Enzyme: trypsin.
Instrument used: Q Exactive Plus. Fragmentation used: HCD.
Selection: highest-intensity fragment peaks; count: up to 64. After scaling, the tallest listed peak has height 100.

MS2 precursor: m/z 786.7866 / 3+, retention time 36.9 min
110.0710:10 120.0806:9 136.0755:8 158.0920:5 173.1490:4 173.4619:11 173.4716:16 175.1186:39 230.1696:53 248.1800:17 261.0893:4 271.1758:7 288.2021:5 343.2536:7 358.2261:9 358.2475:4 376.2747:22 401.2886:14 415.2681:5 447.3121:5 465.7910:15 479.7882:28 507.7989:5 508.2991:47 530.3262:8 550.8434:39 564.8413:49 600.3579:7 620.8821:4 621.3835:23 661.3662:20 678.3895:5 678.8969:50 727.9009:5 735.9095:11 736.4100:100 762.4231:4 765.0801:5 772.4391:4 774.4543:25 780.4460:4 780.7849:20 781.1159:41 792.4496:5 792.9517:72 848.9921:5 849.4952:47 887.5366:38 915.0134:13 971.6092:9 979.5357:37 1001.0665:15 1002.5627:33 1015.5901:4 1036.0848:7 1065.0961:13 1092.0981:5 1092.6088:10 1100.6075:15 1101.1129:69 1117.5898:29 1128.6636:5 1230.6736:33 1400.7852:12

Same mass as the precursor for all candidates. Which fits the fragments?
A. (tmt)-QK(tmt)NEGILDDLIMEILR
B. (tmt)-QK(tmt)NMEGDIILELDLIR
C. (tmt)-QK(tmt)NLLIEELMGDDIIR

Choice A, (tmt)-QK(tmt)NEGILDDLIMEILR.

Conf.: 99%
Fragment matches:
158.0920  y1-NH3
175.1186  y1
230.1696  cleaved tag
261.0893  internal-ME
271.1758  y2-NH3
288.2021  y2
358.2261  b1
358.2475  b2²⁺
401.2886  y3
415.2681  b3²⁺
479.7882  b4²⁺
508.2991  b5²⁺
530.3262  y4
564.8413  b6²⁺
621.3835  b7²⁺
661.3662  y5
678.8969  b8²⁺
727.9009  b9-NH3²⁺
736.4100  b9²⁺
774.4543  y6
780.7849  precursor-H2O³⁺
781.1159  precursor-NH3³⁺
792.9517  b10²⁺
849.4952  b11²⁺
887.5366  y7
915.0134  b12²⁺
979.5357  b13²⁺
1001.0665  y15²⁺
1002.5627  y8
1015.5901  b5
1036.0848  b14²⁺
1092.6088  b15²⁺
1117.5898  y9
1230.6736  y10
1400.7852  y12